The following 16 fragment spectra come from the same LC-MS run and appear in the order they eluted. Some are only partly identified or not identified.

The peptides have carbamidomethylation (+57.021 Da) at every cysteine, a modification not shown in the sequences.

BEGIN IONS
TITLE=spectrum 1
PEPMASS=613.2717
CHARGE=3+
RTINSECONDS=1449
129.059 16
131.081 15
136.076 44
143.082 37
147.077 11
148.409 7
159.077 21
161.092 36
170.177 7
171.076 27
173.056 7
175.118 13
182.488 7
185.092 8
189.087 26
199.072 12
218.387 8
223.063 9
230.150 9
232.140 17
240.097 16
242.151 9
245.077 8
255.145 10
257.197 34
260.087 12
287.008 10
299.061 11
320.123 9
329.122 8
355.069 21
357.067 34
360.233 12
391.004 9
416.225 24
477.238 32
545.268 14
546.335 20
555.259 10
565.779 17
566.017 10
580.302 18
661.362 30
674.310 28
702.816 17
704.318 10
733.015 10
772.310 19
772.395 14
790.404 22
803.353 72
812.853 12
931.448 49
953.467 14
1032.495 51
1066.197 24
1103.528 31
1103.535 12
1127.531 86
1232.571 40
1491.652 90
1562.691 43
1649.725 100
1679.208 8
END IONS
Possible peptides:
#1 STSASGDEATKEEESGPR | high
Chemical formula: C71H116N22O35
Calculated mass: 1836.7973 Da
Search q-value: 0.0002
What each peak is: 1649.725: y16 | 1491.652: y14 | 803.353: y7 | 1032.495: y9 | 931.448: y8 | 1562.691: y15 | 1232.571: y11 | 161.092: a2 | 674.310: y6 | 171.076: b2-H2O | 189.087: b2 | 416.225: y4 | 159.077: SA internal | 702.816: y13++ | 131.081: SA-CO internal | 545.268: y5 | 175.118: y1 | 260.087: SGD internal | 1103.535: y10 | 255.145: y2-NH3 | 230.150: TK internal | 245.077: DE internal | 173.056: GD internal

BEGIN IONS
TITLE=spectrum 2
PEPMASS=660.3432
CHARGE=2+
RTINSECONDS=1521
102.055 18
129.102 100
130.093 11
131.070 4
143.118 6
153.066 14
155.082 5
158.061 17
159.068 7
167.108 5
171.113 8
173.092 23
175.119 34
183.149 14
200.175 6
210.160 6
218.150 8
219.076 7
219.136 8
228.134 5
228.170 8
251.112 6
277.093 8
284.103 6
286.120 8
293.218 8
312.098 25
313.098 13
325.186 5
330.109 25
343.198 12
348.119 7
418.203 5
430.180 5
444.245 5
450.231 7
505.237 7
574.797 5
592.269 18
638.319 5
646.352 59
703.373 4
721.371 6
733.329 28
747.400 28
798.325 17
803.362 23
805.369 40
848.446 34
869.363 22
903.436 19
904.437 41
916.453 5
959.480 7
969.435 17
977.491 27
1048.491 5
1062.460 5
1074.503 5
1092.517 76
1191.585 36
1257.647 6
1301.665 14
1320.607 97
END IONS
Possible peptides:
#1 KVDETTPVSSTR | high
Chemical formula: C54H94N16O22
Calculated mass: 1318.6729 Da
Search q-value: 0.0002
What each peak is: 1092.517: y10 | 646.352: y6 | 1191.585: y11 | 175.119: y1 | 848.446: y8 | 747.400: y7 | 977.491: y9 | 102.055: imm. E | 343.198: b3 | 228.170: b2 | 450.231: y4 | 959.480: y9-H2O | 210.160: b2-H2O | 200.175: a2 | 1074.503: y10-H2O | 325.186: b3-H2O

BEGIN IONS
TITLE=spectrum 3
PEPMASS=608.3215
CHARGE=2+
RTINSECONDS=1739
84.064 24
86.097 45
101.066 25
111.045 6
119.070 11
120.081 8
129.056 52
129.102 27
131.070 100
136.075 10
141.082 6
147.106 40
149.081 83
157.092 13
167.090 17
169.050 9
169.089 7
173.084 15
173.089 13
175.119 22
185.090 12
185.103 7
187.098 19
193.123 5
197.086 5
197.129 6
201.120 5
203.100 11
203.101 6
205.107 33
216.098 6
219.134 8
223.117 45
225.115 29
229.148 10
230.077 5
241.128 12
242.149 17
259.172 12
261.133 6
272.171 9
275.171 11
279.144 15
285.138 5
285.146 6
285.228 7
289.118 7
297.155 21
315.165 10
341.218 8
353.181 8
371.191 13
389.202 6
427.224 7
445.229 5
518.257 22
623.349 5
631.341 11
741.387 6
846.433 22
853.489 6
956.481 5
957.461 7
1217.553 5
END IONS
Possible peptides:
#1 GALQSQIGADGAK | fairly high
Chemical formula: C50H86N16O19
Calculated mass: 1214.6255 Da
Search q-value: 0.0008
What each peak is: 86.097: imm. L/I | 129.102: y1-H2O | 518.257: y6 | 846.433: y9 | 242.149: b3 | 631.341: y7 | 275.171: y3 | 353.181: b4-NH3 | 957.461: y10-NH3 | 741.387: y8-H2O | 956.481: y10-H2O

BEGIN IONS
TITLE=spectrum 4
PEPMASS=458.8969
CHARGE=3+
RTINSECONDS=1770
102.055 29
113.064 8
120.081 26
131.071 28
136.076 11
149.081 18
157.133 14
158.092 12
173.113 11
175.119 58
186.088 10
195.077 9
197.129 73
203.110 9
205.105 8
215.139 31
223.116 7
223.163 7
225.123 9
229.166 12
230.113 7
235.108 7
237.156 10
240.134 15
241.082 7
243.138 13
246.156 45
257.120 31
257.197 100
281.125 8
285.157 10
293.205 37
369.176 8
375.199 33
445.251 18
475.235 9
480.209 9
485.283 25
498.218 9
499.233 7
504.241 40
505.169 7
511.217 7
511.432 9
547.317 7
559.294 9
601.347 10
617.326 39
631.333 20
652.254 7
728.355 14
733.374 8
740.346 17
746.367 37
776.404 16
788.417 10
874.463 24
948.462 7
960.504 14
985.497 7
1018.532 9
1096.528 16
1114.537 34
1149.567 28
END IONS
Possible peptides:
#1 EIEEKELEEAR | high
Chemical formula: C57H95N15O24
Calculated mass: 1373.6674 Da
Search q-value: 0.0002
What each peak is: 175.119: y1 | 246.156: y2 | 504.241: y4 | 617.326: y5 | 746.367: y6 | 1114.537: y9-H2O | 375.199: y3 | 215.139: a2 | 102.055: a1 | 874.463: y7 | 740.346: b6-H2O | 728.355: y6-H2O | 158.092: y1-NH3 | 225.123: b2-H2O | 985.497: y8-H2O

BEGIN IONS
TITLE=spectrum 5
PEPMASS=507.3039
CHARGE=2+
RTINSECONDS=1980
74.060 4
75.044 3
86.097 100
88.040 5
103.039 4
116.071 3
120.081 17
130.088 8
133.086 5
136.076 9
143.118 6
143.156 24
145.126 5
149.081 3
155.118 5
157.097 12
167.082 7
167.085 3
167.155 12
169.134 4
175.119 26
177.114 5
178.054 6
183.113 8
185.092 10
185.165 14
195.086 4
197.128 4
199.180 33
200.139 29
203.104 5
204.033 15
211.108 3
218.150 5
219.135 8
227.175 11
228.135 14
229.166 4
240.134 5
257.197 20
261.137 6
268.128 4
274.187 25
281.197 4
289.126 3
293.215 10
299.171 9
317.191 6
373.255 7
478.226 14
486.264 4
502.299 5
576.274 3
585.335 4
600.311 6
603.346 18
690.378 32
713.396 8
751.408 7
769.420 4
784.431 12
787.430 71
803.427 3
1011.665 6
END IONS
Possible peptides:
#1 LLPSTEVVR | high
Chemical formula: C45H80N12O14
Calculated mass: 1012.5917 Da
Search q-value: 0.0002
What each peak is: 86.097: imm. L/I | 787.430: y7 | 199.180: a2 | 690.378: y6 | 175.119: y1 | 274.187: y2 | 603.346: y5 | 157.097: PS-CO internal | 227.175: b2 | 185.092: PS internal | 167.082: PS-H2O internal | 373.255: y3 | 502.299: y4 | 585.335: y5-H2O | 74.060: imm. T | 769.420: y7-H2O
Further peaks fit a co-eluting peptide: NLAINPDVR (2+, m/z 506.28): 228.135: b2 | 299.171: b3 | 486.264: y4 | 600.311: y5 | 713.396: y6 | 784.431: y7

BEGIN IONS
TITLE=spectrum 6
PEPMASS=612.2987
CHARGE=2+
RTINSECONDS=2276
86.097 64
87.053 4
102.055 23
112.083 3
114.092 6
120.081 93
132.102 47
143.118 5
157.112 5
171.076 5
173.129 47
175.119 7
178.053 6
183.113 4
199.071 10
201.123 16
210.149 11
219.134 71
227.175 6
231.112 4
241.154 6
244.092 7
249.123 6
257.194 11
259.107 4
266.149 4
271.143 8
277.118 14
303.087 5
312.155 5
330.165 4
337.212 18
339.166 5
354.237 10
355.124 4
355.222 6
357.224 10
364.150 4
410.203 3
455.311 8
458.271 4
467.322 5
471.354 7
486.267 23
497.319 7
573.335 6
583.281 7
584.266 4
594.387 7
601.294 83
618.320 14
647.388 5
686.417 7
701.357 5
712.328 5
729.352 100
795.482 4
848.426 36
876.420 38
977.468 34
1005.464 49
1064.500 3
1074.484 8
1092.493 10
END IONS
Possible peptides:
#1 RSIEDQFESI | high
Chemical formula: C52H82N14O20
Calculated mass: 1222.5830 Da
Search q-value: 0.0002
What each peak is: 729.352: b6 | 120.081: imm. F | 601.294: b5 | 219.134: y2 | 86.097: imm. L/I | 1005.464: b8 | 132.102: y1 | 876.420: b7 | 848.426: a7 | 977.468: a8 | 486.267: b4 | 102.055: imm. E | 201.123: y2-H2O | 277.118: FE internal | 1092.493: b9 | 357.224: b3 | 1074.484: b9-H2O | 583.281: b5-H2O | 244.092: DQ internal | 249.123: FE-CO internal | 114.092: y1-H2O | 701.357: a6 | 712.328: b6-NH3 | 330.165: y3-H2O | 584.266: b5-NH3 | 364.150: FES internal | 259.107: FE-H2O internal | 458.271: a4 | 1064.500: a9

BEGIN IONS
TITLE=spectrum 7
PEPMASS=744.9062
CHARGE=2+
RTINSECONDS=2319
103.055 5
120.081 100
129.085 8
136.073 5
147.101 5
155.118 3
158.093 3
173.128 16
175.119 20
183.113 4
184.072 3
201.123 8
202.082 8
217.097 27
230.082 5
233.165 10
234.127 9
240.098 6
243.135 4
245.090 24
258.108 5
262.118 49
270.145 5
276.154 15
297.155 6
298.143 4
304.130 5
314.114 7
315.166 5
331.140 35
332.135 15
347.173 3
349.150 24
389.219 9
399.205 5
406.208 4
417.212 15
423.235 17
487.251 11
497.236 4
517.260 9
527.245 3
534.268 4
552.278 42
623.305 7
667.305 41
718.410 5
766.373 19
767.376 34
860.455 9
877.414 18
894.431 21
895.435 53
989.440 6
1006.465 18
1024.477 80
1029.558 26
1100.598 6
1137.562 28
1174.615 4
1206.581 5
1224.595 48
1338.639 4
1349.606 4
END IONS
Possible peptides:
#1 IFQAPDVSQITAAK | low
What each peak is: 120.081: imm. F | 1029.558: y10 | 233.165: a2 | 389.219: b3 | 201.123: y2-NH3 | 1100.598: y11 | 718.410: y7

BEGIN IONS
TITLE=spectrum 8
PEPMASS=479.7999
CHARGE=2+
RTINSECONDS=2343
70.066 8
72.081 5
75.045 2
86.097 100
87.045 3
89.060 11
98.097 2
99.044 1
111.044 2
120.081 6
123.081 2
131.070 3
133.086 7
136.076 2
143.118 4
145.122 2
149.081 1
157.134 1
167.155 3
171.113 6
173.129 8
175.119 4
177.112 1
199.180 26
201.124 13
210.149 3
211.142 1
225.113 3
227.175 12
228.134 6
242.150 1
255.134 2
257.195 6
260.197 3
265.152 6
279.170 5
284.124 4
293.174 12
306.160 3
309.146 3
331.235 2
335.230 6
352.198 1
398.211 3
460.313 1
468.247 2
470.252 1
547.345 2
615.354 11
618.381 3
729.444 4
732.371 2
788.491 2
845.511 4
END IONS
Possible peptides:
#1 IGGLASSLLK | high
Chemical formula: C43H79N11O13
Calculated mass: 957.5859 Da
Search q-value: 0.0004
What each peak is: 86.097: imm. L/I | 171.113: b2 | 228.134: b3 | 143.118: a2 | 845.511: y9 | 618.381: y6 | 260.197: y2 | 788.491: y8 | 547.345: y5 | 460.313: y4 | 242.150: GLA internal

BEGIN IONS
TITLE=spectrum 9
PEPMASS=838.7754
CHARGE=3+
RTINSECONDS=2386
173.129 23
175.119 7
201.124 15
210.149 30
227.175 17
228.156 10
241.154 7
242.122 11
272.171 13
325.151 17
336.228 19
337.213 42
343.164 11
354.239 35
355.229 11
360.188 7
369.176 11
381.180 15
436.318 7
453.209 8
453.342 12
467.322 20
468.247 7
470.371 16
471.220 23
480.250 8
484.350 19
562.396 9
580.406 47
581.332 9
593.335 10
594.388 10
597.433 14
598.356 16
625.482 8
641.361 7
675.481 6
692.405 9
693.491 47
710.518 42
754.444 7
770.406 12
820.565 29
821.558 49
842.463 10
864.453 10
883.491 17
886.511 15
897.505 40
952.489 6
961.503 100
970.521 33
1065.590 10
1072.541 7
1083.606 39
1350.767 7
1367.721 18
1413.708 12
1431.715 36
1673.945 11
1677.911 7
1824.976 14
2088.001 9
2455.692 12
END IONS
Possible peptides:
#1 TVEGVKDLQIPSGTQPGDVLVM[Oxidation]SK | fairly high
Chemical formula: C108H184N28O38S
Calculated mass: 2513.3047 Da
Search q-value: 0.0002
What each peak is: 961.503: y9 | 897.505: y9-CH4SO | 1083.606: b10 | 1431.715: y14 | 970.521: b9 | 471.220: PSGTQ internal | 173.129: a2 | 1367.721: y14-CH4SO | 201.124: b2 | 381.180: y3 | 1413.708: y14-H2O | 343.164: PSGT internal | 369.176: b4-H2O | 842.463: b8 | 593.335: y5 | 864.453: y8 | 1065.590: b10-H2O | 692.405: y6 | 581.332: PGDVLV internal | 480.250: y4 | 1072.541: y10-NH3 | 468.247: b5-H2O | 952.489: b19-H2O++

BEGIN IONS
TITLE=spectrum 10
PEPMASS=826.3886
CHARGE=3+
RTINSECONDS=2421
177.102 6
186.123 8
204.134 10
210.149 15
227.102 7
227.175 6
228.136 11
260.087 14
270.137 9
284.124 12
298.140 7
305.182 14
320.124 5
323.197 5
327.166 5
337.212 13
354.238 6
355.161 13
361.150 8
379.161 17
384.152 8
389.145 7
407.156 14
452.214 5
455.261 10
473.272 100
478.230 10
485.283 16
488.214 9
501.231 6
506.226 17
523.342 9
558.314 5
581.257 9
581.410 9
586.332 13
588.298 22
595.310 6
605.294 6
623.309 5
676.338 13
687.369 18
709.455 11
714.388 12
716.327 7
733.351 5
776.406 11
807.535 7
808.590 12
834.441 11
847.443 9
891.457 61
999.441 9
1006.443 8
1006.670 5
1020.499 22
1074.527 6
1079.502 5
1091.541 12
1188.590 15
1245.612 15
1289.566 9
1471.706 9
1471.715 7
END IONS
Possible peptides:
#1 SDGFVVQTGDPEGPAEGFVDPATGK | high
Chemical formula: C108H161N27O40
Calculated mass: 2476.1394 Da
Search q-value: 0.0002
What each peak is: 473.272: y5 | 891.457: y9 | 588.298: y6 | 1020.499: y10 | 687.369: y7 | 506.226: b5 | 379.161: a4 | 1245.612: y13 | 1188.590: y12 | 305.182: y3 | 260.087: b3 | 407.156: b4 | 355.161: EGPA internal | 284.124: PEG internal | 1091.541: y11 | 834.441: y8 | 228.136: y5-H2O++ | 204.134: y2 | 455.261: y5-H2O | 478.230: a5 | 1289.566: b13 | 488.214: b5-H2O | 581.257: PEGPAE internal | 1471.706: y15 | 1006.443: b10 | 186.123: y2-H2O | 227.102: PE internal | 298.140: PAE internal | 716.327: b7-NH3 | 389.145: b4-H2O | 605.294: b6 | 327.166: PATG internal | 733.351: b7 | 623.309: y13++ | 452.214: PEGPA internal | 320.124: DGF internal

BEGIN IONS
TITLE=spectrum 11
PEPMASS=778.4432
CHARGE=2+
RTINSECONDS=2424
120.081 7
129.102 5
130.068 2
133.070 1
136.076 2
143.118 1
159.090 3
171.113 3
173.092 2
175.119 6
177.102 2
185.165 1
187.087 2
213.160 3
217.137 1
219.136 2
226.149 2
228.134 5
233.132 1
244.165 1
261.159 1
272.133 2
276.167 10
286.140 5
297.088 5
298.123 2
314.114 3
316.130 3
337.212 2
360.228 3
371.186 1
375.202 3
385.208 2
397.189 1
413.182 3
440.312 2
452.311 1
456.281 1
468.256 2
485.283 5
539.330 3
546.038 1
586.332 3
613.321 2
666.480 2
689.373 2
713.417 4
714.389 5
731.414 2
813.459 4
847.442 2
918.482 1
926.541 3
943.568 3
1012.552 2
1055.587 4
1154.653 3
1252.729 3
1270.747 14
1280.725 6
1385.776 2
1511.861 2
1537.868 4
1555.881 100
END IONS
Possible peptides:
#1 LGDVVEIVGLRETR | high
Chemical formula: C67H118N20O22
Calculated mass: 1554.8730 Da
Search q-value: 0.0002
What each peak is: 1555.881: precursor | 1270.747: y11 | 276.167: y2 | 175.119: y1 | 1280.725: b12 | 286.140: b3 | 714.389: y6-NH3 | 1055.587: y9-NH3 | 813.459: y7-NH3 | 943.568: y8 | 1252.729: y11-H2O | 171.113: b2 | 926.541: y8-NH3 | 1154.653: y10-NH3 | 385.208: b4 | 1385.776: y12 | 613.321: b6 | 731.414: y6 | 143.118: a2

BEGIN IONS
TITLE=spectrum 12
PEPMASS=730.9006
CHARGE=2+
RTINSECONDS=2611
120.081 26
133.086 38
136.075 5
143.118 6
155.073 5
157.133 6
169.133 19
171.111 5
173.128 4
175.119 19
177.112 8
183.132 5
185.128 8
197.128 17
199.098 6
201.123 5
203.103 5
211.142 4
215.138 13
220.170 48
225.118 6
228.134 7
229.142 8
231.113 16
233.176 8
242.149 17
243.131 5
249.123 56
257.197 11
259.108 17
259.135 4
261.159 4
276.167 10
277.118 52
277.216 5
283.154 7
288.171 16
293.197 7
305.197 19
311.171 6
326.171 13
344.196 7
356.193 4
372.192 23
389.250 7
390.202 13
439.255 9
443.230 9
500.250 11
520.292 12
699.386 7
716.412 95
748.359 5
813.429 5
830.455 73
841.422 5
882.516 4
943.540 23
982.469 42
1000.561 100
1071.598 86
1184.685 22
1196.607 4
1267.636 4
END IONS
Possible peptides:
#1 EFLAGLNPVMITR | high
Chemical formula: C66H109N17O18S
Calculated mass: 1459.7857 Da
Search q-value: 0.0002
What each peak is: 1000.561: y9 | 716.412: y6 | 1071.598: y10 | 830.455: y7 | 249.123: a2 | 277.118: b2 | 120.081: imm. F | 372.192: b3-H2O | 943.540: y8 | 1184.685: y11 | 175.119: y1 | 169.133: PV-CO internal | 197.128: PV internal | 259.108: b2-H2O | 242.149: LAG internal | 215.138: IT internal | 390.202: b3 | 520.292: y4 | 500.250: b5-H2O | 276.167: y2 | 443.230: b4-H2O | 185.128: LA internal | 699.386: y6-NH3 | 228.134: LN internal | 389.250: y3 | 311.171: NPV internal | 157.133: LA-CO internal | 813.429: y7-NH3 | 261.159: FL internal | 356.193: AGLN internal
Further peaks fit a co-eluting peptide: EIPVELLQATLPHTSEQQR (3+, m/z 730.39): 439.255: b4 | 748.359: y6 | 982.469: y8 | 1196.607: y10 | 1267.636: y11

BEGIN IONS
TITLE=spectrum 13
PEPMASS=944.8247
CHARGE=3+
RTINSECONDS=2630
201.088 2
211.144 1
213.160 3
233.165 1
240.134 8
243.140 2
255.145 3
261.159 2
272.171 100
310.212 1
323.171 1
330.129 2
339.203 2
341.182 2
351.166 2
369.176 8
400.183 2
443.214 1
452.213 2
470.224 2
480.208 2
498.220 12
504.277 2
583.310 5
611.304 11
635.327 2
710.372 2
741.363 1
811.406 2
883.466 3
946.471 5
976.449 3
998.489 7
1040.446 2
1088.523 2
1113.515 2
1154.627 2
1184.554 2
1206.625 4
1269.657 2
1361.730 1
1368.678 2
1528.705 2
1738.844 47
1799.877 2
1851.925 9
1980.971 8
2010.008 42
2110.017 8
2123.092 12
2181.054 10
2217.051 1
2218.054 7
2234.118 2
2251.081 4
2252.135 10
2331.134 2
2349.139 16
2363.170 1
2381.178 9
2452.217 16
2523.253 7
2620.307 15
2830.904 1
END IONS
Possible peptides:
#1 VLPAAEELPLCALADDRVVEVQGDPR | fairly high
Chemical formula: C122H202N34O41S
Calculated mass: 2831.4487 Da
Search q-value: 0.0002
What each peak is: 272.171: y2 | 2010.008: y18 | 2452.217: y22 | 2620.307: y24 | 2123.092: y19 | 498.220: PAAEE internal | 611.304: PAAEEL internal | 2252.135: y20 | 2381.178: y21 | 240.134: PAA internal | 369.176: PAAE internal | 2523.253: y23 | 255.145: y2-NH3 | 213.160: b2 | 400.183: VQGD internal | 330.129: AEE internal | 1269.657: y11 | 635.327: y11++ | 201.088: AE internal | 1154.627: y10 | 1799.877: y16 | 710.372: b7 | 2234.118: y20-H2O | 211.144: LP internal | 2363.170: y21-H2O | 310.212: b3 | 443.214: AEEL internal

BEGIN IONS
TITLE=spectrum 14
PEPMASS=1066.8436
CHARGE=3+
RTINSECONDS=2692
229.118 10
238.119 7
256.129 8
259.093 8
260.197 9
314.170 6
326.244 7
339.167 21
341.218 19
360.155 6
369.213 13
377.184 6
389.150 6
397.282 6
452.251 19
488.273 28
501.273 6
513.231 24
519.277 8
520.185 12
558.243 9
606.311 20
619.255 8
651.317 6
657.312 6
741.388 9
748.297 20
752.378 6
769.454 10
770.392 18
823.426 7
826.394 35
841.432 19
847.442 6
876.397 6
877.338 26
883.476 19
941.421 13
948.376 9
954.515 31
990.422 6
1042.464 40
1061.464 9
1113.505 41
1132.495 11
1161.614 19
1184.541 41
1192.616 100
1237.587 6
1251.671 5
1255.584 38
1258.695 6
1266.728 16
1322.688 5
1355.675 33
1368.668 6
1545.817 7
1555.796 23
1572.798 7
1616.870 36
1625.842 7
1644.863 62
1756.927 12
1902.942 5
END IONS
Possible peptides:
#1 VILAEEDLAPDFCVEELAAATDGYSGSDLK | high
Chemical formula: C139H216N32O52S
Calculated mass: 3197.4962 Da
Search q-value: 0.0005
What each peak is: 1113.505: y11 | 1184.541: y12 | 1042.464: y10 | 1255.584: y13 | 826.394: y8 | 954.515: b9 | 513.231: y10-NH3++ | 748.297: PDFCVE internal | 606.311: y6 | 883.476: b8 | 770.392: b7 | 941.421: y9 | 520.185: PDFC internal | 260.197: y2 | 619.255: PDFCV internal | 519.277: y5 | 326.244: b3 | 1368.668: y14 | 397.282: b4 | 389.150: CVE internal | 360.155: PDF internal | 752.378: b7-H2O | 501.273: y5-H2O | 314.170: LAE internal

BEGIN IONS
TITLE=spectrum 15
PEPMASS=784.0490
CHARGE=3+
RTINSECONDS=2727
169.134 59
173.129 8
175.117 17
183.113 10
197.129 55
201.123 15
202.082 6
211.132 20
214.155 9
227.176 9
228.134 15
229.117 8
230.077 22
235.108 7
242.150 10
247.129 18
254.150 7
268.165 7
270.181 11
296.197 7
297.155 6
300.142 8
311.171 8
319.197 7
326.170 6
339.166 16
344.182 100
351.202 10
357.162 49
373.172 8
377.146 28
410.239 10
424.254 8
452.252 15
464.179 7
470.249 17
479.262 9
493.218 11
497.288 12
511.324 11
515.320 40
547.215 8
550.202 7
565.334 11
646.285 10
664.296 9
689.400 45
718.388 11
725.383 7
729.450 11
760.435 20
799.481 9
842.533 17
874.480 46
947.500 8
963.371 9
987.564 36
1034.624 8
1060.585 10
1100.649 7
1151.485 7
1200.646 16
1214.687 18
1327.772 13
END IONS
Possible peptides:
#1 NDFSTVDDSLGIDSLGSLGLPVE | fairly high
Chemical formula: C101H160N24O40
Calculated mass: 2349.1224 Da
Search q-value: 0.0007
What each peak is: 344.182: y3 | 377.146: b3 | 230.077: b2 | 247.129: y2 | 646.285: b6-H2O | 664.296: b6 | 963.371: b9-H2O | 373.172: DSLG internal | 229.117: y2-H2O | 547.215: b5-H2O | 464.179: b4 | 1151.485: b11 | 268.165: GLP internal | 202.082: a2 | 326.170: y3-H2O

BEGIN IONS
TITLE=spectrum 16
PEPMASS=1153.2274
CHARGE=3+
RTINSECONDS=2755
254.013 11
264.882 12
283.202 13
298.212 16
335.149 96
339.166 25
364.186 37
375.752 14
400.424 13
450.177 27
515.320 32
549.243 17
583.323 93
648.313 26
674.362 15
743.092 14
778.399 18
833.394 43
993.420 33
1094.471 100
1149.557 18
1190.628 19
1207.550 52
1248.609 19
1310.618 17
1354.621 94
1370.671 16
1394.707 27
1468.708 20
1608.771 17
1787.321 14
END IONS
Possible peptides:
#1 TVYVSDIDQQVTEEQLAALFITCGQVVDCR | fairly high
Chemical formula: C148H237N39O52S2
Calculated mass: 3456.6541 Da
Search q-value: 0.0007
What each peak is: 1094.471: y9 | 335.149: y2 | 1354.621: y11 | 1207.550: y10 | 833.394: y7 | 364.186: b3 | 993.420: y8 | 450.177: y3 | 648.313: y5 | 1248.609: b11 | 778.399: b7 | 549.243: y4

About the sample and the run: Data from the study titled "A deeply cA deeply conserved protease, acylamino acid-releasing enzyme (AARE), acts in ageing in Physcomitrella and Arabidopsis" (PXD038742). Recorded for this sample: organism: Physcomitrella patens. The digesting enzyme was trypsin. Instrument used: Q Exactive.